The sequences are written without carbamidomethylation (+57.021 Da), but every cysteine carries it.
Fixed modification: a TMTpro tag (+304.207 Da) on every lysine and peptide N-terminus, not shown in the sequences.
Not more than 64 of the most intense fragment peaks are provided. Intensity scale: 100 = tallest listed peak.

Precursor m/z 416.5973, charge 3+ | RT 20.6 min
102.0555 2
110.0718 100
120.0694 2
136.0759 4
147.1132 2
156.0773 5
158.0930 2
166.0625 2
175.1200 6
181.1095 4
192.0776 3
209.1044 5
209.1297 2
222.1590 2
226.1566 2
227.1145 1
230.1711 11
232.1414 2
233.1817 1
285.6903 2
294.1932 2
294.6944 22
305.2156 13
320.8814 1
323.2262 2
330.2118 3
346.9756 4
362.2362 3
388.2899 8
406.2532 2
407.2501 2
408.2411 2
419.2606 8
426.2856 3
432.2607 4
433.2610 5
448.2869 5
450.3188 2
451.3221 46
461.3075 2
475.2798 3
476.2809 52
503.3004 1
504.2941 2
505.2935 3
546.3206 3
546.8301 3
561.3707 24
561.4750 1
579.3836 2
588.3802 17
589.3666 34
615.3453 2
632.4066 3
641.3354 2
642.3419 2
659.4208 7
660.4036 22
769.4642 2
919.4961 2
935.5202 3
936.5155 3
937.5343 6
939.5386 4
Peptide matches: {"GGGIAHK": 0.99}
Chemical formula: C43[13C]14H96N12[15N]4O14; Precursor error: +4.6 ppm; Bond coverage: 6 of 6; Source protein: Branched-chain alpha-ketoacid dehydrogenase kinase (Bckdk, O55028); Observed mass: 1246.770 Da; Order not fixed by the main ion series: none
Fragment assignments:
mz,ion
110.0718,imm H
476.2809,b3
451.3221,y1
589.3666,b4
561.3707,a4
660.4036,b5
294.6944,y2(2+)
588.3802,y2
305.2156,tag ion
419.2606,b2
659.4208,y3
209.1044,int(AH)
448.2869,a3
181.1095,int(AH-28)
632.4066,a5
330.2118,y3(2+)
362.2362,b1

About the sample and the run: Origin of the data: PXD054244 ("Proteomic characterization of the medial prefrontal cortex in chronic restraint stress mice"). This sample is of Mus musculus origin. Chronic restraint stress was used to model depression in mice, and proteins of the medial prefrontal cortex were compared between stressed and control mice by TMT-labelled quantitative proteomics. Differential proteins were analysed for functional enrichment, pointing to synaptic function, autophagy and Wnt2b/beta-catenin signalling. Conditions of this sample: material: medial prefrontal cortex. Digestion of the proteins employed trypsin. Data acquired on Orbitrap Fusion Lumos.